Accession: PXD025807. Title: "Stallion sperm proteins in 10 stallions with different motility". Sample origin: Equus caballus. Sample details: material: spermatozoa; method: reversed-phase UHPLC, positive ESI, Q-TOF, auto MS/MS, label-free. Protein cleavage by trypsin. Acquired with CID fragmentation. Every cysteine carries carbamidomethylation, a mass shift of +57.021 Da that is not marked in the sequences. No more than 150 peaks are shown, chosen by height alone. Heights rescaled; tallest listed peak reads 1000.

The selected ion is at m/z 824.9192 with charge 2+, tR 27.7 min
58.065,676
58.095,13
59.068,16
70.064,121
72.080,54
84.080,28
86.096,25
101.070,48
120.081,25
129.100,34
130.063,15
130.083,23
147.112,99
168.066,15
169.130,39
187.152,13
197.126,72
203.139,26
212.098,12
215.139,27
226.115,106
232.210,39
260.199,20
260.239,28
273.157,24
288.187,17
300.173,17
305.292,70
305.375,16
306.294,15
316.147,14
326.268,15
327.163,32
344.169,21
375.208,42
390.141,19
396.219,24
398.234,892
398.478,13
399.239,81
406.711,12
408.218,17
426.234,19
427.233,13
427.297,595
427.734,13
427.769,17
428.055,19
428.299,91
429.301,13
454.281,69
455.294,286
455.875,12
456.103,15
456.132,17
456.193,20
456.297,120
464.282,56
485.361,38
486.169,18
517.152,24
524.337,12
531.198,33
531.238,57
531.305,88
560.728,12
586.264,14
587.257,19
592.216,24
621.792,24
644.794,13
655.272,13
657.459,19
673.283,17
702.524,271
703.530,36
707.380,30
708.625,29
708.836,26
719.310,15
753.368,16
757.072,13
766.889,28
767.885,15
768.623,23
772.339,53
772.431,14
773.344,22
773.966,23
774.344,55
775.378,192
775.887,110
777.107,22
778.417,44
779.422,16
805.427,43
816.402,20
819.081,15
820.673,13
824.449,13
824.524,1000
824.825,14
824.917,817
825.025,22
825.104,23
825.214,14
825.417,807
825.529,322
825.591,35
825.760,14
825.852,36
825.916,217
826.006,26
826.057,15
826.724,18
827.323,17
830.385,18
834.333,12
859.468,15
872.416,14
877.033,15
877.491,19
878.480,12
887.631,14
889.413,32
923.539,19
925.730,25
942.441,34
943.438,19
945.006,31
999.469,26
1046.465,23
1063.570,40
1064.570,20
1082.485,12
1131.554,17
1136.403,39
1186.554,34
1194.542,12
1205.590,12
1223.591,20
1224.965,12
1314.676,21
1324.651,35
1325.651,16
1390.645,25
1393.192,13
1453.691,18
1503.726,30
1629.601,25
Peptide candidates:
1. VPQTCWVAGWGFLK (prob. 99%)
Formula: C79H113N19O18S | Calculated mass: 1647.8232 Da | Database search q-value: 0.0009 | Species: Equus caballus | Neutral mass: 1647.824 Da
Marked peaks: immonium P at 70.06, immonium V at 72.08, immonium K-NH3 at 84.08, immonium L/I at 86.10, immonium Q at 101.07, immonium F at 120.08, y1-H2O at 129.10, y1-NH3 at 130.08, y1 at 147.11, a2 at 169.13, b2 at 197.13, y2 at 260.20, a4 at 398.23, a4 13C at 399.24, b4-H2O at 408.22, b4 at 426.23, y4 at 464.28, b5 at 586.26, y6 at 707.38, b6 at 772.34, b6 13C at 773.34, y13^2 at 775.38, y7 at 778.42, y7 13C at 779.42, p-NH3^2 at 816.40, p^2 at 824.92, y8 at 877.49, b8 at 942.44, b8 13C at 943.44, b9 at 999.47, y9 at 1063.57, y9 13C at 1064.57, y10 at 1223.59, y11 at 1324.65, y11 13C at 1325.65